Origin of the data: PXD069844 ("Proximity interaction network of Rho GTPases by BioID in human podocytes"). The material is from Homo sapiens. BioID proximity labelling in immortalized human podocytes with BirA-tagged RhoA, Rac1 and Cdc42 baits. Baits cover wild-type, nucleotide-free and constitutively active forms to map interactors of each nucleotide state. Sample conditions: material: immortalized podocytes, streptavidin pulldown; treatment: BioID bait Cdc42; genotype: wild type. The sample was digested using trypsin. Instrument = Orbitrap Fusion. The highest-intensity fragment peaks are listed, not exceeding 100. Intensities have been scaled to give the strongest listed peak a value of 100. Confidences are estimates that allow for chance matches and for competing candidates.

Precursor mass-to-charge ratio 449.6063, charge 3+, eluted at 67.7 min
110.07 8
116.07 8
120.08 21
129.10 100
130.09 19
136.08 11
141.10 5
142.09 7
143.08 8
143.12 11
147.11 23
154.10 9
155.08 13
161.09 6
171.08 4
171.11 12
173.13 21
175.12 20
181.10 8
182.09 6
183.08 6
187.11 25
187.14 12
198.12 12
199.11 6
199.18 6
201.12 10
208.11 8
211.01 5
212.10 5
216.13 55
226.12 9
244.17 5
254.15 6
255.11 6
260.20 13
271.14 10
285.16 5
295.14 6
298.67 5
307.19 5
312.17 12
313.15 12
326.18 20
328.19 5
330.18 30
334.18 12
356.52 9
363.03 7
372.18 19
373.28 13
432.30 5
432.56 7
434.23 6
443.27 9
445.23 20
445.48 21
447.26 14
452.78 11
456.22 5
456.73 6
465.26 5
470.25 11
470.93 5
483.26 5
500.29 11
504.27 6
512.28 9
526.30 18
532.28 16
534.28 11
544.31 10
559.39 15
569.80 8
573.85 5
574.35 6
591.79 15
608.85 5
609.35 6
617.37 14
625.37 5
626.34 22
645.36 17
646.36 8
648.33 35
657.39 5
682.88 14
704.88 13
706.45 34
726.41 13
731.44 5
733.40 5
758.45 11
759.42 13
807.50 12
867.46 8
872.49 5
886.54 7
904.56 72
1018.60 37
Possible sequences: {"ISKNPTFK[+58.0055]LLK": "moderate"}
Peak identities:
129.10,y1-H2O
904.56,y7
1018.60,y8
706.45,y5
330.18,internal-SKN
147.11,y1
120.08,Imm-F
173.13,a2
130.09,y1-NH3
645.36,internal-PTFK[+58.0055]L
532.28,internal-PTFK[+58.0055]
559.39,y4
447.26,internal-FK[+58.0055]L
617.37,y10 2+
260.20,y2
373.28,y3
807.50,y6
187.14,y3 2+
313.15,internal-NPT
312.17,internal-SKN-H2O
452.78,y7 2+
758.45,internal-PTFK[+58.0055]LL
544.31,b9 2+
201.12,b2
443.27,b4
886.54,y7-H2O
574.35,y9 2+ M+1
609.35,y10-NH3 2+ M+1
295.14,internal-NPT-H2O
608.85,y10-NH3 2+
573.85,y9 2+